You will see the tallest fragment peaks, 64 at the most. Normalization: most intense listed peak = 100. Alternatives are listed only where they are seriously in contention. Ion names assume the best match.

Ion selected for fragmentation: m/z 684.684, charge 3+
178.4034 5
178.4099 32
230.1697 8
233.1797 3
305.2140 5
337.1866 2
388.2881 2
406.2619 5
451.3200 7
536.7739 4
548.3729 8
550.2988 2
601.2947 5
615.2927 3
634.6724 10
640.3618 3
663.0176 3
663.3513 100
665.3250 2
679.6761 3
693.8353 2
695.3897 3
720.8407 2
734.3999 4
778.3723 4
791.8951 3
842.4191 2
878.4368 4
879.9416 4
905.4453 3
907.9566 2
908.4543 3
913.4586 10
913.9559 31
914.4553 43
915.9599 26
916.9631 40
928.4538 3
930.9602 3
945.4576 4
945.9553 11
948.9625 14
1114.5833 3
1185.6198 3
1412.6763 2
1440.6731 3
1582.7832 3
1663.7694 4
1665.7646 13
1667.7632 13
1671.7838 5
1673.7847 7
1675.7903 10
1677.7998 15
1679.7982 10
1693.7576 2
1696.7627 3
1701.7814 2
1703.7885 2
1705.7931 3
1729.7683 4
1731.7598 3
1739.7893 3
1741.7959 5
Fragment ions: -
Plausible peptides: unknown
Precursor neutral mass: 2051.030 Da

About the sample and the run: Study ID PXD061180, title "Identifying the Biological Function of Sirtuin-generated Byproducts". Organism of origin: Homo sapiens. The sample: strain: HCT116; material: cell lysate; extract: soluble fraction after 48-58 °C heat gradient; multiplexed treatments: water control, O-acetyl-ADP-ribose, ADP-ribose, nicotinamide, NAD, AMP (1 mM each). Peptides were produced with trypsin as the protease. For these measurements the instrument was Orbitrap Fusion Lumos and fragmentation was done by HCD.